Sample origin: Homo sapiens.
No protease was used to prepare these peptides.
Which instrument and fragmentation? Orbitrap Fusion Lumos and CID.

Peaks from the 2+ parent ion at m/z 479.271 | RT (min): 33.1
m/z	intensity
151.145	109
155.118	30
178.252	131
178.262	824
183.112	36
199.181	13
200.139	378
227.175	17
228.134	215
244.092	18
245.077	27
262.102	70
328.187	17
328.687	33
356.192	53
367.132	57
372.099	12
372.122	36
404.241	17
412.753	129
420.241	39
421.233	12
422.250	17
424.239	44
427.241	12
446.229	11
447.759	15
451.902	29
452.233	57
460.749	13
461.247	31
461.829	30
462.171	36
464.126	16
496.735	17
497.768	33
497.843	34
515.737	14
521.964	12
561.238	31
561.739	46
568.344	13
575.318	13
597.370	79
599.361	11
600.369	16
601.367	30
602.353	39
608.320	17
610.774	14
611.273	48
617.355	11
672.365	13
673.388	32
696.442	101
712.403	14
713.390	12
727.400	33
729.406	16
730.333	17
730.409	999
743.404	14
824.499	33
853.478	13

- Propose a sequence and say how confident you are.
  NIGAKLVQD
Assignment confidence: 0.99

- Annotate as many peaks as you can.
  200.139 a2
228.134 b2
244.092 y2-H2O
245.077 y2-NH3
262.102 y2
328.687 y6-NH3 2+
356.192 b4
404.241 b8-NH3 2+
412.753 b8 2+
422.250 y8 2+
597.370 b6
602.353 y5
673.388 y6
696.442 b7
712.403 y7-H2O
730.409 y7
824.499 b8

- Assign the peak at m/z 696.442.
  Ion: b7. m/z: 696.442. Corresponds to the first 7 residues (NIGAKLV), charge 1+.

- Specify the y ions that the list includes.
  y2, y5, y6, y7 and y8.

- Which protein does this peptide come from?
  60 kDa heat shock protein, mitochondrial (HSPD1, P10809), residues 92 to 100.